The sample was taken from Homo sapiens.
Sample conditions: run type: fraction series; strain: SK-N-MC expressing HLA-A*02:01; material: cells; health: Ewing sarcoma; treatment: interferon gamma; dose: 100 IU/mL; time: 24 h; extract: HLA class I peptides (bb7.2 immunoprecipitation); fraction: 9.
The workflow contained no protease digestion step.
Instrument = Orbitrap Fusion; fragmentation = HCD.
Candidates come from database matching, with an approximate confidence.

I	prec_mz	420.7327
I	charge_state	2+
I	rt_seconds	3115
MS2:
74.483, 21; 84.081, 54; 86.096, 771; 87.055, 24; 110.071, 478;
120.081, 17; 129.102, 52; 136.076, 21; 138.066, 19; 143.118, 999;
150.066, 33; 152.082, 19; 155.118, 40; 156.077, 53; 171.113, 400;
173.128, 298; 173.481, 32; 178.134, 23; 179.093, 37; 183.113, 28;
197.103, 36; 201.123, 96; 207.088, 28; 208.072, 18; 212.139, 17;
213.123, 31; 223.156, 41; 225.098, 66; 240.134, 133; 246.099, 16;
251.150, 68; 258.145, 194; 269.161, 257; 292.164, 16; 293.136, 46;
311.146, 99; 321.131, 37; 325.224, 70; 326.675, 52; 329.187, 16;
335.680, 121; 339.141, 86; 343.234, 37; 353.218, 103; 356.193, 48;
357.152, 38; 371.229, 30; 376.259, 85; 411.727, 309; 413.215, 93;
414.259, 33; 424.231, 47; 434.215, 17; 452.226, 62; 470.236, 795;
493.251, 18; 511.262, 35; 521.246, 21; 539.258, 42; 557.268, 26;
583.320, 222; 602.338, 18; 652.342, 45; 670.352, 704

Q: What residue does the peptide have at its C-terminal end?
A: Leucine or isoleucine, L/I.

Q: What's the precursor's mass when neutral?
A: 839.451 Da, found by subtracting 1.00728 from the m/z and multiplying the difference by 2.

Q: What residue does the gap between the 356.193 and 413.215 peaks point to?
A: The spacing comes out at 57.022. That corresponds to glycine (G), residue mass 57.021.

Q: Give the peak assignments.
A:
- y(2) +HL, 269.161
- y(3) +S, 356.193
- y(4) +G, 413.215
- y(5) +G, 470.236
- y(6) +L, 583.320
- y(6)²⁺, 292.164
- y(7) +S, 670.352
- y(7)²⁺, 335.680
- b(2) +GL, 171.113
- b(3) +S, 258.145
- b(4) +L, 371.229
- y(2)-H2O, 251.150
- y(5)-H2O, 452.226
- y(7)-H2O, 652.342
- y(7)-H2O²⁺, 326.675
- b(3)-H2O, 240.134
- b(4)-H2O, 353.218
- a(2), 143.118
- a(4), 343.234
- parent-H2O²⁺, 411.727
- internal-LS-CO, 173.128
- internal-LS-H2O, 183.113
- internal-SH-CO, 197.103
- internal-LS, 201.123
- internal-SH-H2O, 207.088
- internal-SH, 225.098
- internal-GGSH, 339.141
- immonium L/I, 86.096
- immonium H, 110.071

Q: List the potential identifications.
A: GLSLGGSHL [almost certain]

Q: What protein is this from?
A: Ribonucleoprotein PTB-binding 1 (RAVER1, Q8IY67), residues 284 to 292.

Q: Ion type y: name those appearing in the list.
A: y2, y3, y4, y5, y6 and y7.

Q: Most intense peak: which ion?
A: The ion a(2) gives the peak at m/z 143.118; it corresponds to the first 2 residues (GL), charge 1+, minus CO.